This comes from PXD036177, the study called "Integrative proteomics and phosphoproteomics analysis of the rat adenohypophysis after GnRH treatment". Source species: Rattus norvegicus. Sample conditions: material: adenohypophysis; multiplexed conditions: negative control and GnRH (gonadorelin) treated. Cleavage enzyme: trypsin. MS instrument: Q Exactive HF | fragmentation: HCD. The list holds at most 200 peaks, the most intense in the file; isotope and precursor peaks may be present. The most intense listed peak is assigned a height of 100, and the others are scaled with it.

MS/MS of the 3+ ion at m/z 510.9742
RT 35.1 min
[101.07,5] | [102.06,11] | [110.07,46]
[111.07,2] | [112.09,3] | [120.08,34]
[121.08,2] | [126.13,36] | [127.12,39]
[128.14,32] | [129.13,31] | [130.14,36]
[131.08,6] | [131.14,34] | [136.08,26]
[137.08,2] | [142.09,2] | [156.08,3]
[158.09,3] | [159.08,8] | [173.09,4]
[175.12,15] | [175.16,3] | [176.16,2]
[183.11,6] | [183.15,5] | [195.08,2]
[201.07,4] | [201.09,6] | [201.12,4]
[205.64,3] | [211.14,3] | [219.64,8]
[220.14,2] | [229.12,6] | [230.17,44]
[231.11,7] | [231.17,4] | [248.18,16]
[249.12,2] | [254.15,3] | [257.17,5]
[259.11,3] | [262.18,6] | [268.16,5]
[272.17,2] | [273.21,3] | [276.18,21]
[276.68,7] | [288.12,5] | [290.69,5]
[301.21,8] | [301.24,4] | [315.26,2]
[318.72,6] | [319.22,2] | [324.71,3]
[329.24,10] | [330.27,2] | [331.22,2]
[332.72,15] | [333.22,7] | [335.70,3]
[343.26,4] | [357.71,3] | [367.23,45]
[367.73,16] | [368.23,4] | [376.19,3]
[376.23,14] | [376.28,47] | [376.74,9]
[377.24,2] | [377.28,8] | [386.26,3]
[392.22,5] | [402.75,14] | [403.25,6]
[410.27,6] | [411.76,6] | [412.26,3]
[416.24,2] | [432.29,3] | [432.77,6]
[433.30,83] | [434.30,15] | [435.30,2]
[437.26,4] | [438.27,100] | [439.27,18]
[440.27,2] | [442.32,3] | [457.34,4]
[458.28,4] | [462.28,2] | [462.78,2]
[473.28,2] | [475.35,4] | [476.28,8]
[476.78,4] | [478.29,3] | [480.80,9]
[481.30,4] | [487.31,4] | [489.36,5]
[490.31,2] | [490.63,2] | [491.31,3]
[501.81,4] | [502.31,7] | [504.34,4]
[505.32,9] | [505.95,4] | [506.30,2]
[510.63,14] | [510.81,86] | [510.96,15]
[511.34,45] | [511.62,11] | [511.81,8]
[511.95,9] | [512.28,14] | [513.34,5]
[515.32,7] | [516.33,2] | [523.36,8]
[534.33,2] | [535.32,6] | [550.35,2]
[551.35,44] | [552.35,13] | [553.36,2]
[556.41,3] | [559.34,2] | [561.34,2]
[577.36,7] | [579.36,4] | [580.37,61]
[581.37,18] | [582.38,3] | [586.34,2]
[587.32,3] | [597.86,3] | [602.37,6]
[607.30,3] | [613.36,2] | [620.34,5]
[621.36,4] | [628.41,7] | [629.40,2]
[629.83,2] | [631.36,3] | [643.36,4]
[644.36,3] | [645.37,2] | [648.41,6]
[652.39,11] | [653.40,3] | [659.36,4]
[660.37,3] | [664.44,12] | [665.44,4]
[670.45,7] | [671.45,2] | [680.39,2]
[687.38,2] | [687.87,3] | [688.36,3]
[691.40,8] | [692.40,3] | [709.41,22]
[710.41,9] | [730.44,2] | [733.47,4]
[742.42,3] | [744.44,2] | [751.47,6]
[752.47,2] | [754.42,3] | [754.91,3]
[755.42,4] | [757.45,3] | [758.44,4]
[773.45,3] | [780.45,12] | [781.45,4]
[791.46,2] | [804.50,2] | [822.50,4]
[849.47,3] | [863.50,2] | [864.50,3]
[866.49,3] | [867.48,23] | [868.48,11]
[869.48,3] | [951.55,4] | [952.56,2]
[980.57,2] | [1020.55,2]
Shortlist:
* (+229.16)-AHILSAEFGK(+229.16) | 0.99
Mods: a TMT 6/10/11-plex tag on the N-terminus and a TMT 6/10/11-plex tag on K10
Calculated monoisotopic mass: 1529.8972 Da
Mass error: +2.4 ppm
Intensity explained: 63%
Backbone bonds with an ion: 9 of 9
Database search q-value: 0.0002
Annotation: 438.27 = b2+; 433.30 = y2+; 580.37 = y3+; 376.28 = y1+; 110.07 = H immonium; 367.23 = b5-H2O++; 551.35 = b3+; 230.17 = tag ion; 127.12 = reporter; 130.14 = reporter; 126.13 = reporter; 120.08 = F immonium; 131.14 = reporter; 128.14 = reporter; 129.13 = reporter; 867.48 = y6+; 709.41 = y4+; 276.18 = b3++; 439.27 = b2+ M+1; 581.37 = y3+ M+1; 367.73 = b5-H2O++ M+1; 332.72 = b4++; 434.30 = y2+ M+1; 402.75 = b6-H2O++; 376.23 = b5++; 552.35 = b3+ M+1; 664.44 = b4+; 780.45 = y5+; 102.06 = E immonium; 868.48 = y6+ M+1; 376.74 = b5++ M+1; 710.41 = y4+ M+1; 159.08 = internal SA; 219.64 = b2++; 377.28 = y1+ M+1; 476.28 = b7++; 691.40 = y4-H2O+; 523.36 = a3+; 301.21 = b1+; 333.22 = b4++ M+1; 276.68 = b3++ M+1; 403.25 = b6-H2O++ M+1; 411.76 = b6++; 201.09 = internal AE; 131.08 = internal SA-CO; 183.11 = internal LS-H2O; 751.47 = b5+; 410.27 = a2+; 288.12 = internal SAE; 290.69 = y3++; 665.44 = b4+ M+1; 781.45 = y5+ M+1; 951.55 = b7+; 173.09 = internal AE-CO; 368.23 = b5-H2O++ M+2; 476.78 = b7++ M+1; 201.12 = internal LS; 231.17 = tag ion M+1; 822.50 = b6+; 733.47 = b5-H2O+; 849.47 = y6-H2O+; 582.38 = y3+ M+2; 412.26 = b6++ M+1; 692.40 = y4-H2O+ M+1; 869.48 = y6+ M+2; 273.21 = a1+; 952.56 = b7+ M+1; 804.50 = b6-H2O+; 220.14 = b2++ M+1; 980.57 = y7+; 121.08 = F immonium M+1; 440.27 = b2+ M+2; 377.24 = b5++ M+2; 111.07 = H immonium M+1; 752.47 = b5+ M+1; 553.36 = b3+ M+2